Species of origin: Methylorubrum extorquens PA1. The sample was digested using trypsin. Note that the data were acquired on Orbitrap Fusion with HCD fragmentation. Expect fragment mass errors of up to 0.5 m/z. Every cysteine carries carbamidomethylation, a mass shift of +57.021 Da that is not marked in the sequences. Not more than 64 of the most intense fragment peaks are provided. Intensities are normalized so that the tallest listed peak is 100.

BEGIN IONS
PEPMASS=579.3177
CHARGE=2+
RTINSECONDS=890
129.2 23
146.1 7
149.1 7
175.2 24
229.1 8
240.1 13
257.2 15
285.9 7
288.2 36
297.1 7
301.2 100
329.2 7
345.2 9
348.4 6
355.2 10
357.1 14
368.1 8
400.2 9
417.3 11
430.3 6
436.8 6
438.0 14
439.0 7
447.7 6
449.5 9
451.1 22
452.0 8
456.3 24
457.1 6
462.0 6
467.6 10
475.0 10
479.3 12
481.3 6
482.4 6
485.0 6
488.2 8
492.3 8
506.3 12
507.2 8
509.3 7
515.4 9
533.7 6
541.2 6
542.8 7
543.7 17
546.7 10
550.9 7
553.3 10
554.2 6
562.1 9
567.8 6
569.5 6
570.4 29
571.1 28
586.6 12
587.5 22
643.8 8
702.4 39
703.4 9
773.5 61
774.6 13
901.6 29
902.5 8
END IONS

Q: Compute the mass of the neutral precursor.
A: Subtract 1.00728 from the m/z and multiply the result by 2: 1156.621 Da.

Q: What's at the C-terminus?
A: Arginine [R].

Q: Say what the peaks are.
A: 175.2 (y1) | 288.2 (y2) | 417.3 (y3) | 488.2 (y4) | 587.5 (y5) | 702.4 (y6) | 773.5 (y7) | 901.6 (y8) | 515.4 (y9++) | 129.2 (b2) | 257.2 (b3) | 456.3 (b5) | 400.2 (y3-NH3) | 569.5 (y5-H2O) | 240.1 (b3-NH3) | 553.3 (b6-H2O) | 229.1 (a3) | 703.4 (y6 13C) | 774.6 (y7 13C) | 902.5 (y8 13C)

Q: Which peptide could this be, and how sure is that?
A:
* AGQKADVAEIR - very strong, 99%